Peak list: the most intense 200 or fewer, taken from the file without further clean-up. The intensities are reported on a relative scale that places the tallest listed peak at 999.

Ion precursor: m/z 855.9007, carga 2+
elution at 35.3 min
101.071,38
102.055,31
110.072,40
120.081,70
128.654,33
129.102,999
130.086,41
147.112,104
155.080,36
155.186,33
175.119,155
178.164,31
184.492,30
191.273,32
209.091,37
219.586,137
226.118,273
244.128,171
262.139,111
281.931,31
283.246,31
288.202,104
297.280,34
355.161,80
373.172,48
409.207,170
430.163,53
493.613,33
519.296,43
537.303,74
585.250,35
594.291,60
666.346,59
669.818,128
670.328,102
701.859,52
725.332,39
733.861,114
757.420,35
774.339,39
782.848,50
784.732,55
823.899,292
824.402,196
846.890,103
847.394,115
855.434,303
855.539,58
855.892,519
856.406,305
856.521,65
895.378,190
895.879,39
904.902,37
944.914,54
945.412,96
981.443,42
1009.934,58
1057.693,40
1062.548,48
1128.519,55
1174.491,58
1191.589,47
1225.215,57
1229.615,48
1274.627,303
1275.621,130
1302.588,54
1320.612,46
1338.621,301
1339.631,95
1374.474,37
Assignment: [Acetyl]-SDKPDM[Oxidation]AEIEKFDK - secure
Elemental formula: C73H115N17O28S | Share of listed intensity explained: 61% | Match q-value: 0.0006 | From protein: Thymosin beta-4 (TMSB4X, P62328) | Organism: Homo sapiens | Observed mass: 1709.787 Da | Residues the ladder does not order: S1-D2, P4-D5, M6-I9
Peak identities: 102.055 [a1] | 120.081 [imm. F] | 129.102 [y1-H2O] | 130.086 [y1-NH3] | 147.112 [y1] | 244.128 [y2-H2O] | 262.139 [y2] | 355.161 [b3-H2O] | 373.172 [b3] | 409.207 [y3] | 519.296 [y4-H2O] | 537.303 [y4] | 585.250 [b5] | 666.346 [y5] | 669.818 [y11^2] | 701.859 [y12-CH4SO^2] | 725.332 [b12^2] | 733.861 [y12^2] | 782.848 [b13^2] | 823.899 [precursor-CH4SO^2] | 824.402 [precursor-CH4SO^2 isotope] | 846.890 [precursor-H2O^2] | 847.394 [precursor-H2O^2 isotope] | 855.892 [precursor^2] | 1062.548 [y9-CH4SO] | 1174.491 [b10] | 1274.627 [y11-CH4SO] | 1275.621 [y11-CH4SO isotope] | 1302.588 [b11] | 1320.612 [y11-H2O] | 1338.621 [y11] | 1339.631 [y11 isotope]

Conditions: Sample: Homo sapiens. Recorded for this sample: material: lung tissue, laser capture microdissected; clinical group: non-fibrotic control. The enzyme used for digestion was trypsin. Fragmentation by HCD; spectra measured on Q Exactive HF.